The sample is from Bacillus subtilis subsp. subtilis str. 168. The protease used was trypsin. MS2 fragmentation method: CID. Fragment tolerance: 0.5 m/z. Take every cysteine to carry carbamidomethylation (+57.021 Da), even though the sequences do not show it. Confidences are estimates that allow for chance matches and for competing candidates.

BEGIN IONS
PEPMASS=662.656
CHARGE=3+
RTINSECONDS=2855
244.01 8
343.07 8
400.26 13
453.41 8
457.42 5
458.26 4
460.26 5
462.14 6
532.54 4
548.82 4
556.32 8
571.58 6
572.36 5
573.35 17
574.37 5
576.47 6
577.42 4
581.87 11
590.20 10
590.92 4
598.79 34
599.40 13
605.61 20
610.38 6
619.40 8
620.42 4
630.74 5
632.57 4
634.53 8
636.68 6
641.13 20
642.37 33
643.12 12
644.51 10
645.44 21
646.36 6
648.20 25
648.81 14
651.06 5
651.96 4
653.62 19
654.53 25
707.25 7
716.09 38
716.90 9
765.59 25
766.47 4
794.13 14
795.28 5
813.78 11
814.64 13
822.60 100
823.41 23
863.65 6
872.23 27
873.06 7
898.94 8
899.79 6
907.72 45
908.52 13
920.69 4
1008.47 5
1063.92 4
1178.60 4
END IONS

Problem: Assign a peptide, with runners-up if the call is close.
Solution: (+43.01)-EAVNVYKTDEQEHPGVK
Confidence: 0.90
Alternatives: none

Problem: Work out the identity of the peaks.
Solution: 400.26 is y4, 462.14 is y8^2, 634.53 is y11^2 +KTD, 716.09 is y12^2 +Y, 765.59 is y13^2 +V, 822.60 is y14^2 +N, 872.23 is y15^2 +V, 581.87 is y15^3, 907.72 is y16^2 +A, 605.61 is y16^3, 244.01 is b2 +(+43.01)-EA, 343.07 is b3 +V, 556.32 is b5 +NV, 532.54 is b9^2, 794.13 is b13^2, 920.69 is b16^2 +PGV, 648.20 is y6-H2O

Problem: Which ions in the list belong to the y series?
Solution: y4, y8, y11, y12, y13, y14, y15 and y16.

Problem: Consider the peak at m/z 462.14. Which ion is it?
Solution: m/z 462.14 is y8^2: the last 8 residues (EQEHPGVK), charge 2+.

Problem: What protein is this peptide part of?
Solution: Sulfate adenylyltransferase (sat, O34764), residues 119 to 135.

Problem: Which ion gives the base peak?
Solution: Assignment for m/z 822.60: y14^2, i.e. the last 14 residues (NVYKTDEQEHPGVK), charge 2+.